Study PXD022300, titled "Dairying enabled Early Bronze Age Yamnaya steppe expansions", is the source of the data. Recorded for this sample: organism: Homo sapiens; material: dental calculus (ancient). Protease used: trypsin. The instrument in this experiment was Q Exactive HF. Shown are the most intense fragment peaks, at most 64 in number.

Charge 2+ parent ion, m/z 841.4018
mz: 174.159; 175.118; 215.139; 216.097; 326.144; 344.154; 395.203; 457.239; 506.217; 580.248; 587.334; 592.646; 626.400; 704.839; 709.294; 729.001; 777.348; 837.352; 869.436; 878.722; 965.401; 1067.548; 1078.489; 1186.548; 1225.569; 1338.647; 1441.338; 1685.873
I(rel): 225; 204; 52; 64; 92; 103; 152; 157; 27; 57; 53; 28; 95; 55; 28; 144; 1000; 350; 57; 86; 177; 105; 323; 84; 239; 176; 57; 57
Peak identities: 175.118 (y1), 216.097 (b2), 326.144 (b3-H2O), 344.154 (b3), 457.239 (b4), 580.248 (y5), 709.294 (y6), 837.352 (y7), 965.401 (y8), 1078.489 (y9), 1225.569 (y10), 1338.647 (y11)
Shortlist:
- NTQLFIQQESGTC(cam)R	confident, 99%
Mods: carbamidomethylation on C13
Chemical formula: C69H112N22O25S
Share of listed intensity explained: 46%
Cleavages seen: 9 of 13